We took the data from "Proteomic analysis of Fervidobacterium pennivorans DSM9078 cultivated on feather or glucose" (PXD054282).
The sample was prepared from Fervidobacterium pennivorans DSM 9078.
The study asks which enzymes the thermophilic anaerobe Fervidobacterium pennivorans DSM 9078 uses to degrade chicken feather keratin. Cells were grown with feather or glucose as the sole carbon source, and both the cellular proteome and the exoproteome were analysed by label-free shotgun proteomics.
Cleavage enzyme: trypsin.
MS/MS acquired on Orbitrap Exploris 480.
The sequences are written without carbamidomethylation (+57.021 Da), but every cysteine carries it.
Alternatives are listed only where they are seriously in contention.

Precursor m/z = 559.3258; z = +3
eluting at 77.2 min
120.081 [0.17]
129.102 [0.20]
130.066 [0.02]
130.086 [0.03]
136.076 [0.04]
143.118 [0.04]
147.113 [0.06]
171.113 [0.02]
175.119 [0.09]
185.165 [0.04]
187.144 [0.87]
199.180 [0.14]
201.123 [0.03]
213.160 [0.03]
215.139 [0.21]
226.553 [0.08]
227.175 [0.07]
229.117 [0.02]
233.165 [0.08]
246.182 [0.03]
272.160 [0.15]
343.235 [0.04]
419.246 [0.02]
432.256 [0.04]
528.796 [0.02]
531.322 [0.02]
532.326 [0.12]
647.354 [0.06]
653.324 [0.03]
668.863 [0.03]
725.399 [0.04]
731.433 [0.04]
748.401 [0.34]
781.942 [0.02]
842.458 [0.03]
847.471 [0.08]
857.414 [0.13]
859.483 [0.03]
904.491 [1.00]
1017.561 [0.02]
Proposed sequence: ILIDSFKQTVGEVVK (99%)
Mods: none | Formula: C77H130N18O23 | Calculated monoisotopic mass: 1674.9556 Da | Bonds covered: 8 of 14 | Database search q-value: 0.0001 | Order not fixed by the main ion series: D4-K7, T9-V10, G11-V13
Peaks accounted for:
129.10 y1-H2O
120.08 imm F
199.18 a2
227.18 b2
147.11 y1
725.40 y13 2+
731.43 y7
859.48 y8
130.09 y1-NH3
246.18 y2
668.86 y12 2+
842.46 y8-NH3
531.32 y5
781.94 y14 2+
Probably co-isolated: TLGVTDLIMR (2+), giving y1 175.12, b2 215.14, b3 272.16, y3 419.25, y4 532.33, y5 647.35, y6 748.40, y7 847.47, y8 904.49